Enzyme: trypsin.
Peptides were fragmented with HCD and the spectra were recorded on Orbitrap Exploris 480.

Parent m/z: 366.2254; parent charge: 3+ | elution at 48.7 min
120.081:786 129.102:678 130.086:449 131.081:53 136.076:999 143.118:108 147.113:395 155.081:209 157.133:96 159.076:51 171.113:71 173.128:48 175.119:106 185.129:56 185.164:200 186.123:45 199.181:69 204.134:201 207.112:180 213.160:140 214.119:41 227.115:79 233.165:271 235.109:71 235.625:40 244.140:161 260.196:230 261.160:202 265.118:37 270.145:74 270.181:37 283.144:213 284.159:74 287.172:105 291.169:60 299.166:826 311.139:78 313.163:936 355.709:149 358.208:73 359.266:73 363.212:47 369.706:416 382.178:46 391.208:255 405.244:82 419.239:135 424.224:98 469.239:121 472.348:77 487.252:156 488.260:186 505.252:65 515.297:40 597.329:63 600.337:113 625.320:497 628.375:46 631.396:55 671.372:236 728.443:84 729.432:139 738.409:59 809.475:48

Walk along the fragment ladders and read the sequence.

For precursor m/z 366.2254 and charge 3+: neutral mass 1095.654 Da.

y series from the C-terminal end, starting value H2O + H+ (19.018):
y1 147.113: +128.095 = K
y2 260.196: +113.083 = L/I
y3 359.266: +99.070 = V
y4 472.348: +113.082 = L/I
Mass difference, last y ion to MH+: 624.31 = an unassigned stretch

b ions read from the N-terminal end; the starting point is a proton (1.007):
b2 244.140: +243.133 = a mass that would fit D + K, or R + S
b3 391.208: +147.068 = F
b4 488.260: +97.052 = P
b5 625.320: +137.060 = H
b6 738.409: +113.089 = L/I
Final b -> MH+ less water: 340.24 = an unassigned stretch

Result: [243.133]FPHLVLK, incomplete where a mass is shown. L = Leu or Ile.

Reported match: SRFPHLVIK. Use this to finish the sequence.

SR accounts for the 243.133 gap (calc. 243.133).
The whole peptide comes to 1095.655 Da, against 1095.654 measured.

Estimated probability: 99%
Fragment assignments: immonium F = 120.081; y1-H2O+ = 129.102; y1-NH3+ = 130.086; y1+ = 147.113; int LV-CO = 185.164; int LV = 213.160; b2-NH3+ = 227.115; b2+ = 244.140; y2+ = 260.196; b5++ = 313.163; y3+ = 359.266; a3+ = 363.212; b6++ = 369.706; b3+ = 391.208; b7++ = 419.239; y4+ = 472.348; b4+ = 488.260; a5+ = 597.329; b5+ = 625.320; b6+ = 738.409